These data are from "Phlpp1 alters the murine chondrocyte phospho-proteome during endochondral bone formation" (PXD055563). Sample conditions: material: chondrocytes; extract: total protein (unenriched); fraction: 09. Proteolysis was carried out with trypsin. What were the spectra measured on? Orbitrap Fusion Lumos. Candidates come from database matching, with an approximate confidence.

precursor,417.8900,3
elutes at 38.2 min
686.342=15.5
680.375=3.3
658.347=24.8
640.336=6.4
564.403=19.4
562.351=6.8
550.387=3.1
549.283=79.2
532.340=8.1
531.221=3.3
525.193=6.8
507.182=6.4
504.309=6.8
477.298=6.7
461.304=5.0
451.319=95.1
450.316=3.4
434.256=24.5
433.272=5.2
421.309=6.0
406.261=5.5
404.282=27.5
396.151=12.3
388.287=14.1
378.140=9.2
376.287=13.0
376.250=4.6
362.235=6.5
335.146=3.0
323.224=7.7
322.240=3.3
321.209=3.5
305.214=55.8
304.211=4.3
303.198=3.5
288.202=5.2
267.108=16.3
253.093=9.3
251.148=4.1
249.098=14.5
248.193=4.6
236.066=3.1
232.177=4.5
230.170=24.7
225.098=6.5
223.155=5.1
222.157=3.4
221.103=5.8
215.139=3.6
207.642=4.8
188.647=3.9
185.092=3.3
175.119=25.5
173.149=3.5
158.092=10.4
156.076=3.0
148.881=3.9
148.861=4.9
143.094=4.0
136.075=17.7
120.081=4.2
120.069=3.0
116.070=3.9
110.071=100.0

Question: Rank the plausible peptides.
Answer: EHEEYLK[TMTpro]
Match confidence: 99%
Other possibilities: none found

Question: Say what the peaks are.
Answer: 110.07 is immonium H, 136.08 is immonium Y, 249.10 is b2-H2O+, 267.11 is b2+, 305.21 is cleaved tag, 378.14 is b3-H2O+, 396.15 is b3+, 451.32 is y1+, 507.18 is b4-H2O+, 525.19 is b4+, 564.40 is y2+

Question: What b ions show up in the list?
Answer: b2, b3 and b4.

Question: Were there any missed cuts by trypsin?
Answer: Zero missed sites.

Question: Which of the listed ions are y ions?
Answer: y1 and y2.

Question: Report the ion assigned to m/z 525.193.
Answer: The signal at m/z 525.193 corresponds to b4+, namely the first 4 residues (EHEE), charge 1+.